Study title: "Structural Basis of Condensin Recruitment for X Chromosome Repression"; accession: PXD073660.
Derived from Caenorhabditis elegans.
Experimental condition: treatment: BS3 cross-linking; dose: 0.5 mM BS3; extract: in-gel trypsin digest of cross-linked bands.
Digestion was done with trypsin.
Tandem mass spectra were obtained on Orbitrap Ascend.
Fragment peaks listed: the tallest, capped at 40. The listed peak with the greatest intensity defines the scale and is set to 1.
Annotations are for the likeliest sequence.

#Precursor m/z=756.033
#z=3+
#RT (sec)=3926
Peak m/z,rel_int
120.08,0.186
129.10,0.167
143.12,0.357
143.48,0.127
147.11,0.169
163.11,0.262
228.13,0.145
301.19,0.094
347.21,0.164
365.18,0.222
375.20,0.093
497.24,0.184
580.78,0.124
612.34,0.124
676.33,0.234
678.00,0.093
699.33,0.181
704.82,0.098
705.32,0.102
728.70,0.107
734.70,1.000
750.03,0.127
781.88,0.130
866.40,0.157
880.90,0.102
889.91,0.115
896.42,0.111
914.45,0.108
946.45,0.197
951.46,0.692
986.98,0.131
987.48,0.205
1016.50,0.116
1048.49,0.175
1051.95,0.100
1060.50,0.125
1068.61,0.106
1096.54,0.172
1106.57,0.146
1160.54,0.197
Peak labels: 147.11 y1+ +K, 365.18 y3+ +AM(+15.99), 676.33 y6+ +PVD, 1160.54 y10+, 580.78 y10++, 889.91 y15++, 946.45 y16++ +L, 1048.49 y18++ +GF, 699.33 y18+++, 228.13 b3+ +GLG, 375.20 b4+ +F, 896.42 b8+, 1106.57 b10+ +PI, 129.10 y1-H2O+, 301.19 y3-CH4SO+, 612.34 y6-CH4SO+, 1096.54 y10-CH4SO+, 880.90 y15-H2O++, 914.45 y16-CH4SO++, 1016.50 y18-CH4SO++, 143.12 a2+, 347.21 a4+, 734.70 precursor-CH4SO+++, 750.03 precursor-H2O+++, 120.08 imm. F
ID: GLGFLQEIPIPSNWPVDAM(+15.99)K + a calcium ion in place of two protons (+37.947 Da) (site open)
Confidence: 40%
Next best: none